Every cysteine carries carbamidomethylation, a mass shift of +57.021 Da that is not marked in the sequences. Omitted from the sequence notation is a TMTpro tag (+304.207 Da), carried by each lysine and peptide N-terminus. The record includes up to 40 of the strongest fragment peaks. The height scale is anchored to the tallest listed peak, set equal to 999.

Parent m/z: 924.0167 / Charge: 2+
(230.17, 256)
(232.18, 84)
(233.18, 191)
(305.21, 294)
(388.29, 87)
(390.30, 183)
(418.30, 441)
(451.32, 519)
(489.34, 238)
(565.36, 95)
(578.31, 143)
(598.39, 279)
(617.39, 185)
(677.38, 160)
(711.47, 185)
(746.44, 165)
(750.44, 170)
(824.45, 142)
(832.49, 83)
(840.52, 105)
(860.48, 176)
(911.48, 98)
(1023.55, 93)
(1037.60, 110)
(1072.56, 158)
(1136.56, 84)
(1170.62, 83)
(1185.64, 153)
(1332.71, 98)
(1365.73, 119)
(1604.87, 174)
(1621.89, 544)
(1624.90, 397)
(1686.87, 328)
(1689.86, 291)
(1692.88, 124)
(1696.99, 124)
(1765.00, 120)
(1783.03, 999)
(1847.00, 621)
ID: LAQENM[+15.9949]ELFK, 0.99
Monoisotopic mass: 1846.0156 Da | Matched intensity: 40% | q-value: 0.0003 | Species: Python bivittatus
Assigned peaks: 451.32 = y1+; 598.39 = y2+; 711.47 = y3+; 840.52 = y4+; 418.30 = b1+; 489.34 = b2+; 617.39 = b3+; 746.44 = b4+; 860.48 = b5+; 1136.56 = b7+; 1037.60 = y6-CH4SO+; 1365.73 = y9-CH4SO+; 1072.56 = b7-CH4SO+; 1185.64 = b8-CH4SO+; 1332.71 = b9-CH4SO+; 390.30 = a1+; 832.49 = a5+; 305.21 = tag ion

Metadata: In terms of species, the sample is from Python bivittatus. Conditions of this sample: material: heart ventricle tissue; mixed: pooled feeding timepoints (TMT multiplex). Enzymatic digestion was performed using trypsin. The spectra were recorded on Q Exactive HF-X. Fragments with a clear isotope pattern were recalculated as singly charged ions.